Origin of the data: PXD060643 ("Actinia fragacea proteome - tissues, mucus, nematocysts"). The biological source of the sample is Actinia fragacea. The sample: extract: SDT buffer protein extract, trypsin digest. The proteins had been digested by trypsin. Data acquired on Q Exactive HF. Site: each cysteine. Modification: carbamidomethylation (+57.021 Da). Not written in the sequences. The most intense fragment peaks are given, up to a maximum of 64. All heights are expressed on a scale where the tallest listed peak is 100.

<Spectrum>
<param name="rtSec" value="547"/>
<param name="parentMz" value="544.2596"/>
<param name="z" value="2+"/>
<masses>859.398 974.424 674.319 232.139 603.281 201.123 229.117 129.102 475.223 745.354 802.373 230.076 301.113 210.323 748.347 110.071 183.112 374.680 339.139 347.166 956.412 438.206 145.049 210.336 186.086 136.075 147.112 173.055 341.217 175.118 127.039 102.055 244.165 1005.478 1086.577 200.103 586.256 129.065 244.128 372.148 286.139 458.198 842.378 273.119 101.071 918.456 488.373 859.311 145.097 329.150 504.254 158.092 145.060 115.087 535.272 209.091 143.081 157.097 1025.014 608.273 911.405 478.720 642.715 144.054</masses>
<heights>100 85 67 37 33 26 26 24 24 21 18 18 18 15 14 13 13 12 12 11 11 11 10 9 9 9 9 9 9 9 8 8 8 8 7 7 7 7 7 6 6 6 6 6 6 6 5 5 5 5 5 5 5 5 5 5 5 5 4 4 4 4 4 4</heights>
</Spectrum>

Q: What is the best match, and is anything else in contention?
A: IDGGAAQQDGR
Estimated probability: 99%

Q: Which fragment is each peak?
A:
101.071,imm Q
115.087,internal-AA-CO
129.065,internal-GA
143.081,internal-AA
145.060,internal-DG-CO
158.092,y1-NH3
173.055,internal-DG
175.118,y1
186.086,internal-GGA
200.103,internal-AQ
201.123,a2
229.117,b2
230.076,internal-DGG
232.139,y2
286.139,b3
301.113,internal-QDG
329.150,y6-NH3 2+
347.166,y3
372.148,internal-QQD
458.198,y4-NH3
475.223,y4
586.256,y5-NH3
603.281,y5
674.319,y6
745.354,y7
802.373,y8
842.378,y9-NH3
859.398,y9
956.412,y10-H2O
974.424,y10

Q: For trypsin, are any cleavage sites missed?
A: No missed cleavages.

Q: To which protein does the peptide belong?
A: Disks large homolog 1-like isoform X1 (LOC116289964, A0A6P8HAY6, Actinia tenebrosa), residues 296 to 306.